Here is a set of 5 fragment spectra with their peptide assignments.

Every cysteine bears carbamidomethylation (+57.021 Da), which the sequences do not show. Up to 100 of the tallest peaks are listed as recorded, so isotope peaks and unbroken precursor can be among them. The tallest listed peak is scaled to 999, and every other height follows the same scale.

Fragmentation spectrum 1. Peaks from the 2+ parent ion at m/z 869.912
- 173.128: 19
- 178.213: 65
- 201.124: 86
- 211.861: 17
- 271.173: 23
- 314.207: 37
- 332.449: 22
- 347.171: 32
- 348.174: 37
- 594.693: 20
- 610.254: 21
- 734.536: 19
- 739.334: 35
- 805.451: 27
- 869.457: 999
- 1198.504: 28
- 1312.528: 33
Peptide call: SIILNSDQENTEM[Oxidation]TK (confidence 90%)
Matched intensity: 16%
Cleavages seen: 5 of 14
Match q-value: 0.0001
Protein's organism: Trichoplusia ni
Order not fixed by the main ion series: S1-I2, S6-E9, N10-K15
Interpreted peaks: 201.124 = b2, 314.207 = b3, 739.334 = y6, 1312.528 = y11, 1198.504 = y10, 173.128 = a2

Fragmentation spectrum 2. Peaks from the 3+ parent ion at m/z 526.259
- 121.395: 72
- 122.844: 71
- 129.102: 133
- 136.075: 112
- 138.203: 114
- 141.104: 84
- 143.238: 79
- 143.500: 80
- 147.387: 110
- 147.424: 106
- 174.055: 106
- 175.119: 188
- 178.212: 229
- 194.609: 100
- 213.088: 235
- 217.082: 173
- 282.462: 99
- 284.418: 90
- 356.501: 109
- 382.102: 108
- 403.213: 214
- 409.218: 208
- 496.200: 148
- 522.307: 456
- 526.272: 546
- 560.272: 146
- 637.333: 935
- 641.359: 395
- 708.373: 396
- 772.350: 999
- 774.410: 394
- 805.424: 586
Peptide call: KSENTPDPADLAYR (confidence 99%)
Matched intensity: 59%
Cleavages seen: 7 of 13
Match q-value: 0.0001
Protein's organism: Trichoplusia ni
Order not fixed by the main ion series: K1-T5, P6-D7, A12-Y13
Interpreted peaks: 772.350 = b7, 637.333 = y5, 805.424 = y7, 522.307 = y4, 708.373 = y6, 213.088 = internal-PD, 403.213 = y7^2+, 409.218 = y3, 175.119 = y1, 217.082 = internal-SE, 560.272 = b5, 136.075 = imm Y

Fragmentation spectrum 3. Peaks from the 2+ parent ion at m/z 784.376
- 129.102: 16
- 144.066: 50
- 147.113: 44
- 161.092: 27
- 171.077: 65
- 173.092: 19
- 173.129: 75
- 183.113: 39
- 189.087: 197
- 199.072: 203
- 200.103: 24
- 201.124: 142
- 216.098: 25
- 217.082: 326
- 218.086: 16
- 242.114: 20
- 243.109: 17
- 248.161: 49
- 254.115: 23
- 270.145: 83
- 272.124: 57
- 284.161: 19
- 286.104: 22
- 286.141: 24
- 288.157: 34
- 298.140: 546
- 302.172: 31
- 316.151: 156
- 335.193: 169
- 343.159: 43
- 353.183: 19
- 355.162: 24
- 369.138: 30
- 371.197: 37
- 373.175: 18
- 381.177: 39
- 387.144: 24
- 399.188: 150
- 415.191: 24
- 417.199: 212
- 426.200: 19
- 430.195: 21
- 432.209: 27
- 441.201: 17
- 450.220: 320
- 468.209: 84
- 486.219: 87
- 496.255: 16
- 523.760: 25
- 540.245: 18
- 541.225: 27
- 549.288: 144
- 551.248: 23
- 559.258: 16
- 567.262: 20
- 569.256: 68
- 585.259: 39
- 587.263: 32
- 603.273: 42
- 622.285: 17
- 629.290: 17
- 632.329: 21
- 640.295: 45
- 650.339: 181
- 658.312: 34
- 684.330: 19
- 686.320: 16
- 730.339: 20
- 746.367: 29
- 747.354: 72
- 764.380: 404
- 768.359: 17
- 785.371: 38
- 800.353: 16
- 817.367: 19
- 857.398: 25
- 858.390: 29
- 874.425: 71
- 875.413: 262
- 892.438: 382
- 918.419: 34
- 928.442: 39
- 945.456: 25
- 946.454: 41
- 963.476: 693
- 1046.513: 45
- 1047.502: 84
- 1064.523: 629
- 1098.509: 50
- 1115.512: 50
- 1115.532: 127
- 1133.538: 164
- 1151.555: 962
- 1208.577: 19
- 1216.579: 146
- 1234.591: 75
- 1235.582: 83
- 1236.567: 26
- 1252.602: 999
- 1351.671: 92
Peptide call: DTVTSTAQNTVDSTK (confidence 99%)
Matched intensity: 83%
Cleavages seen: 13 of 14
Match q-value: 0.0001
Protein's organism: Trichoplusia ni
Order not fixed by the main ion series: D1-T2
Interpreted peaks: 1252.602 = y12, 1151.555 = y11, 963.476 = y9, 1064.523 = y10, 298.140 = b3-18, 764.380 = y7, 892.438 = y8, 217.082 = b2, 450.220 = y4, 875.413 = y8-17, 417.199 = b4, 199.072 = b2-18, 189.087 = a2, 650.339 = y6, 335.193 = y3, 1133.538 = y11-18, 316.151 = b3, 399.188 = b4-18, 549.288 = y5, 201.124 = internal-TV, 1351.671 = y13, 486.219 = b5-18, 1047.502 = y10-17, 1235.582 = y12-17, 173.129 = internal-TV-28, 1234.591 = y12-18, 747.354 = y7-17, 874.425 = y8-18, 248.161 = y2, 1046.513 = y10-18, 147.113 = y1, 946.454 = y9-17, 183.113 = internal-TV-18, 918.419 = b9, 288.157 = a3, 658.312 = b7-18, 587.263 = b6-18, 302.172 = internal-TVT, 746.367 = y7-18, 432.209 = y4-18, 216.098 = internal-NT, 945.456 = y9-18, 523.760 = y10-18^2+, 200.103 = internal-AQ, 415.191 = internal-TAQN, 430.195 = internal-NTVD, 632.329 = y6-18, 284.161 = internal-TVT-18, 173.092 = internal-TA, 243.109 = internal-QN, 218.086 = b2 iso1, 129.102 = y1-18

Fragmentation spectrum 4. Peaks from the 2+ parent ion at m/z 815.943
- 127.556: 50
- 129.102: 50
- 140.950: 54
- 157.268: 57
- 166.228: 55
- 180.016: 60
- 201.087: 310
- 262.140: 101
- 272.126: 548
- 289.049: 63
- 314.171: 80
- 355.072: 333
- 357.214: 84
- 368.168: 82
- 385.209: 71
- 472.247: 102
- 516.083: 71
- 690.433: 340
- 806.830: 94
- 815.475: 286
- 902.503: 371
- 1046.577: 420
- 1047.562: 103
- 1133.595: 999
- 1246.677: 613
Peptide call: AEALLSGSPDGVFLVR (confidence 90%)
Matched intensity: 71%
Cleavages seen: 7 of 15
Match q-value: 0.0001
Order not fixed by the main ion series: A1-E2, G7-S8, P9-D10, G11-R16
Interpreted peaks: 1133.595 = y11, 1246.677 = y12, 272.126 = b3, 1046.577 = y10, 902.503 = y8, 690.433 = y6, 201.087 = b2, 357.214 = a4, 314.171 = internal-EAL, 385.209 = b4

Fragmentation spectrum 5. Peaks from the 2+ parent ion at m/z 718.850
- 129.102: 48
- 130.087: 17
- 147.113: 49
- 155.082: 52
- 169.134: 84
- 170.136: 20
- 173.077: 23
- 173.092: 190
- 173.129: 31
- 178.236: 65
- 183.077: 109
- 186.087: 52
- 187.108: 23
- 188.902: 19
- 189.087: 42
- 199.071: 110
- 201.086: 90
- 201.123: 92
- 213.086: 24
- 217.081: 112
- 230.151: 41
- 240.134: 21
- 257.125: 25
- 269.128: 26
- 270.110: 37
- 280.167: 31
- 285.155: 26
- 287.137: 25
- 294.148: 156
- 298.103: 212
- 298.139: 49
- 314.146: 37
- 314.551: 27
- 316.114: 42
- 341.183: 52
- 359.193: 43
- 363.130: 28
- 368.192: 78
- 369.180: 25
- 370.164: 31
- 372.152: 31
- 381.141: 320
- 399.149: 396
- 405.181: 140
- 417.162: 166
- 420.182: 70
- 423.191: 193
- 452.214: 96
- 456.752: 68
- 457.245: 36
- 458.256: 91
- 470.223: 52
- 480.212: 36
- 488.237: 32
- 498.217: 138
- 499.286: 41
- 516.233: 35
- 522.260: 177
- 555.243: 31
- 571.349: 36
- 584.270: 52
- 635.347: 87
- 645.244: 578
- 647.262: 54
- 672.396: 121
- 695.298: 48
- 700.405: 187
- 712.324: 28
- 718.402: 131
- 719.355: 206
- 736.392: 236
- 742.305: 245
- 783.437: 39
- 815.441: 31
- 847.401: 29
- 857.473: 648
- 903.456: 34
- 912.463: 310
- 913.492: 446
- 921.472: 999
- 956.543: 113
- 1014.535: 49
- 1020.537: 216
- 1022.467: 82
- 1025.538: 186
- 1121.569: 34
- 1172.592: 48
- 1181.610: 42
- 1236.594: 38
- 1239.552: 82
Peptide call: EADTVGQTLVEM[Oxidation]K (confidence 99%)
Matched intensity: 49%
Cleavages seen: 10 of 12
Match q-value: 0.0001
Protein's organism: Trichoplusia ni
Order not fixed by the main ion series: E1-A2, G6-Q7
Interpreted peaks: 921.472 = y8, 857.473 = y8-64, 399.149 = b4-18, 736.392 = y6, 1020.537 = y9, 298.103 = b3-18, 423.191 = y3, 173.092 = a2, 522.260 = y4, 417.162 = b4, 294.148 = y2, 405.181 = y3-18, 498.217 = b5-18, 672.396 = y6-64, 956.543 = y9-64, 183.077 = b2-18, 201.086 = b2, 635.347 = y5, 147.113 = y1, 129.102 = y1-18, 359.193 = y3-64, 316.114 = b3, 230.151 = y2-64, 571.349 = y5-64, 516.233 = b5, 903.456 = y8-18, 488.237 = a5, 555.243 = b6-18, 285.155 = internal-VGQ, 287.137 = internal-GQT, 130.087 = y1-17

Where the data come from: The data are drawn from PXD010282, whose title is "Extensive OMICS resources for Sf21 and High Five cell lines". Species in the dataset: Spodoptera frugiperda and Trichoplusia ni. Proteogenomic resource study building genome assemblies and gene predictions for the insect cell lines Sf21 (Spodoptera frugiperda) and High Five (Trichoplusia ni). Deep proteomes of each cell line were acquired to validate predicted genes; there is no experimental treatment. Protease: trypsin. Fragment m/z values are singly charged equivalents where a charge could be assigned, and as recorded otherwise.